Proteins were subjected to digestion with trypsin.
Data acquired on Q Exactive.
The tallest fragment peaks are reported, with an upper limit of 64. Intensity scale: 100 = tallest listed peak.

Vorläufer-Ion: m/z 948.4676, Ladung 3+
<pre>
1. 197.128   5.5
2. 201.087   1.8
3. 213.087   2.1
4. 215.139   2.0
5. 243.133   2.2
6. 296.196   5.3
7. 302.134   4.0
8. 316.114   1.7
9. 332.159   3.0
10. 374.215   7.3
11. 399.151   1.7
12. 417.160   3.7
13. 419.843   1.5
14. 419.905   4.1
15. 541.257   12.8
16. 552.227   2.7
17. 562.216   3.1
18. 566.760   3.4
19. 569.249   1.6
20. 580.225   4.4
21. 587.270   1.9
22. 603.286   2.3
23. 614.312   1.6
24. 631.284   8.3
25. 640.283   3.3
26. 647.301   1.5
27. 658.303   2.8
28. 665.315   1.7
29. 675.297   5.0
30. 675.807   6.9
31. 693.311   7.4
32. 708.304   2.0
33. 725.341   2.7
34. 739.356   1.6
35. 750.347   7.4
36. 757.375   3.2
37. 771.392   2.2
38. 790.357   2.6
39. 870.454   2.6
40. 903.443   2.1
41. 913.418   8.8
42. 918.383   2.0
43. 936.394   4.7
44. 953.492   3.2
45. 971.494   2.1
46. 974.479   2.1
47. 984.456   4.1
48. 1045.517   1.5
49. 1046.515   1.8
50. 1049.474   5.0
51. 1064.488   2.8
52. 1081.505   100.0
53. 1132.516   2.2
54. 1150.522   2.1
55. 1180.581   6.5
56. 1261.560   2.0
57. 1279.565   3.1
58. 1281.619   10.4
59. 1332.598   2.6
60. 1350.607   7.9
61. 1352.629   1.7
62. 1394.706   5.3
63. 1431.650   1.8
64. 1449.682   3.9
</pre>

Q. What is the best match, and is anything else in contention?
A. TAEDYLGGEITEAVITVPAYFNDAQR
Estimated confidence: high

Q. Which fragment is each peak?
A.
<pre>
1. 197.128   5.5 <internal VP>
2. 201.087   1.8 <internal AE>
3. 213.087   2.1 <none>
4. 215.139   2.0 <internal IT>
5. 243.133   2.2 <internal EI>
6. 296.196   5.3 <none>
7. 302.134   4.0 <b(3)>
8. 316.114   1.7 <internal AED>
9. 332.159   3.0 <internal PAY>
10. 374.215   7.3 <y(3)>
11. 399.151   1.7 <b(4)-H2O>
12. 417.160   3.7 <b(4)>
13. 419.843   1.5 <none>
14. 419.905   4.1 <none>
15. 541.257   12.8 <y(9)^2>
16. 552.227   2.7 <a(5)>
17. 562.216   3.1 <b(5)-H2O>
18. 566.760   3.4 <none>
19. 569.249   1.6 <none>
20. 580.225   4.4 <b(5)>
21. 587.270   1.9 <none>
22. 603.286   2.3 <y(5)>
23. 614.312   1.6 <none>
24. 631.284   8.3 <none>
25. 640.283   3.3 <none>
26. 647.301   1.5 <none>
27. 658.303   2.8 <none>
28. 665.315   1.7 <a(6)>
29. 675.297   5.0 <b(6)-H2O>
30. 675.807   6.9 <none>
31. 693.311   7.4 <b(6)>
32. 708.304   2.0 <none>
33. 725.341   2.7 <none>
34. 739.356   1.6 <none>
35. 750.347   7.4 <y(6)>
36. 757.375   3.2 <none>
37. 771.392   2.2 <none>
38. 790.357   2.6 <none>
39. 870.454   2.6 <none>
40. 903.443   2.1 <none>
41. 913.418   8.8 <y(7)>
42. 918.383   2.0 <b(9)-H2O>
43. 936.394   4.7 <b(9)>
44. 953.492   3.2 <none>
45. 971.494   2.1 <none>
46. 974.479   2.1 <none>
47. 984.456   4.1 <y(8)>
48. 1045.517   1.5 <none>
49. 1046.515   1.8 <none>
50. 1049.474   5.0 <b(10)>
51. 1064.488   2.8 <y(9)-NH3>
52. 1081.505   100.0 <y(9)>
53. 1132.516   2.2 <b(11)-H2O>
54. 1150.522   2.1 <b(11)>
55. 1180.581   6.5 <y(10)>
56. 1261.560   2.0 <b(12)-H2O>
57. 1279.565   3.1 <b(12)>
58. 1281.619   10.4 <y(11)>
59. 1332.598   2.6 <b(13)-H2O>
60. 1350.607   7.9 <b(13)>
61. 1352.629   1.7 <none>
62. 1394.706   5.3 <y(12)>
63. 1431.650   1.8 <b(14)-H2O>
64. 1449.682   3.9 <b(14)>
</pre>